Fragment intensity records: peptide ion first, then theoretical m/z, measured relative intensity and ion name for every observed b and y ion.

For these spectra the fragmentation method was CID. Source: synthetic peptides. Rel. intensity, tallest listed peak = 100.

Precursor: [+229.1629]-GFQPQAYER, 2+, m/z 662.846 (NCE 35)
269.6346 34 y4^2
287.1917 12 b1
304.1616 2 y2
434.2601 21 b2
446.2196 6 y7^2
467.2249 4 y3
538.2620 10 y4
562.3187 100 b3
763.3734 68 y6
787.4300 27 b5
858.4671 37 b6
891.4319 7 y7
1021.5305 19 b7
1038.5004 9 y8
1150.5730 47 b8

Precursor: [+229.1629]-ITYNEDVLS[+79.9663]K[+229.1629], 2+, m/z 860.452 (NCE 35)
343.2543 8 b1
376.2757 100 y1
435.7304 1 y5^2
444.3019 10 b2
500.2517 3 y6^2
543.2741 9 y2
557.2731 8 y7^2
607.3653 4 b3
656.3582 5 y3
689.3287 5 y9^2
721.4082 5 b4
755.4266 12 y4
850.4508 13 b5
965.4777 17 b6
1064.5461 5 b7
1113.5391 3 y7
1177.6302 7 b8
1344.6285 65 b9
1377.6500 9 y9

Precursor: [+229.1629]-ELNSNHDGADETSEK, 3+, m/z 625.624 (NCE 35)
276.1554 4 y2
297.1425 1 y5^2
354.6559 3 y6^2
359.2128 13 b1
363.1874 8 y3
390.1745 1 y7^2
418.6852 1 y8^2
462.7405 20 b6^2
464.2351 27 y4
472.2969 9 b2
476.1987 3 y9^2
520.2540 100 b7^2
544.7281 43 y10^2
548.7646 15 b8^2
584.2832 46 b9^2
586.3398 23 b3
593.2777 86 y5
601.7496 12 y11^2
641.7967 59 b10^2
645.2656 8 y12^2
673.3718 15 b4
702.2871 4 y13^2
706.3180 40 b11^2
708.3046 28 y6
756.8419 17 b12^2
758.8292 38 y14^2
779.3417 9 y7
787.4147 61 b5
800.3578 6 b13^2
836.3632 74 y8
864.8792 15 b14^2
924.4736 5 b6
951.3901 48 y9
1039.5006 3 b7
1088.4491 4 y10

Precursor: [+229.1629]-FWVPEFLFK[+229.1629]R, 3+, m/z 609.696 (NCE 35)
175.1190 3 y1
266.6920 1 y2^2
340.2263 2 y3^2
377.2386 14 b1
396.7683 6 y4^2
470.3025 100 y5^2
532.3768 11 y2
534.8238 3 y6^2
563.3179 27 b2
583.3502 47 y7^2
632.8844 19 y8^2
662.3864 64 b3
679.4453 6 y3
725.9241 49 y9^2
759.4391 2 b4
792.5293 39 y4
826.9839 40 b9^2
888.4817 49 b5
939.5977 2 y5
1035.5502 9 b6
1068.6404 1 y6
1148.6342 6 b7
1165.6931 19 y7
1264.7615 2 y8
1295.7026 2 b8